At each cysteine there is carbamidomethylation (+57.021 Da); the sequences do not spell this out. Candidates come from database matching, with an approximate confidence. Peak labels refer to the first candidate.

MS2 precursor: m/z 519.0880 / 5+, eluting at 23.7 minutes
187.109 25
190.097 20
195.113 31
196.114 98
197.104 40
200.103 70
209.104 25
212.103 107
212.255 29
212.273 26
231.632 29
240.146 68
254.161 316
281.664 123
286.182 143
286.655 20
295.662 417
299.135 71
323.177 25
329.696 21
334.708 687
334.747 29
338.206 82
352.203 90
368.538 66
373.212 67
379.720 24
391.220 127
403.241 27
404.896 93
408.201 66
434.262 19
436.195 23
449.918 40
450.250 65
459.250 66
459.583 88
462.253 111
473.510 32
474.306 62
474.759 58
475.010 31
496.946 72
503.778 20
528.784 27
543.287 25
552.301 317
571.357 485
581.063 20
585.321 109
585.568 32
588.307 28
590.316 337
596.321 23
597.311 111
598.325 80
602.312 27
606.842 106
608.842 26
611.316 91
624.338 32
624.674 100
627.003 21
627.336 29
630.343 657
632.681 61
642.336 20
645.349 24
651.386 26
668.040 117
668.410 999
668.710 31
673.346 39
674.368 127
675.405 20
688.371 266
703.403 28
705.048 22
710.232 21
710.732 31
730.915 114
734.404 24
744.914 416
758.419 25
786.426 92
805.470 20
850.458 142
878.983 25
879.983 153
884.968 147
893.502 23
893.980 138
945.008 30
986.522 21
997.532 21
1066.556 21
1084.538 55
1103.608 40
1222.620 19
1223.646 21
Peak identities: 474.31 = y4, 571.36 = y5 +P, 286.18 = y5++, 668.41 = y6 +P, 334.71 = y6++, 805.47 = y7 +H, 403.24 = y7++, 503.78 = y9++ +NS, 1103.61 = y10 +P, 552.30 = y10++, 368.54 = y10+++, 608.84 = y11++ +L, 945.01 = y16++, 630.34 = y16+++, 668.04 = y17+++ +I, 710.73 = y18+++ +Q, 734.40 = y19+++ +A, 254.16 = b2 +RP, 391.22 = b3 +H, 196.11 = b3++, 462.25 = b4 +A, 231.63 = b4++, 590.32 = b5 +Q, 295.66 = b5++, 703.40 = b6 +I, 352.20 = b6++, 606.84 = b10++, 404.90 = b10+++, 688.37 = b11++ +Y, 459.25 = b11+++, 744.91 = b12++ +L, 496.95 = b12+++, 850.46 = b14++ +PN, 893.98 = b15++ +S, 596.32 = b15+++, 651.39 = y6-NH3, 373.21 = b3-H2O, 187.11 = b3-H2O++, 286.66 = b5-H2O++, 598.33 = b10-NH3++, 884.97 = b15-H2O++, 434.26 = a4, 675.41 = a6, 195.11 = internal PP, 200.10 = internal AQ, 209.10 = internal HA, 212.10 = internal PN, 299.14 = internal PNS, 436.20 = internal PNSH, 450.25 = internal HAQI, 673.35 = internal PQRQY, 786.43 = internal PQRQYL, 459.58 = b11+++ isotope
Putative peptide: RPHAQIPQRQYLPNSHPPTVVR [near certain, 99%]
Molecular formula: C115H183N39O30
Calculated mass: 2590.3993 Da
Precursor error: +1.7 ppm
Explained intensity: 78%
Bonds covered: 14 of 21
Source protein: Kappa-casein (CSN3, P07498)
Organism: Homo sapiens
Order not shown by the fragments: R1-P2, P7-Q10, T19-R22

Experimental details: Sample organism: Homo sapiens. Experimental condition: material: breast milk. Acquired with HCD fragmentation.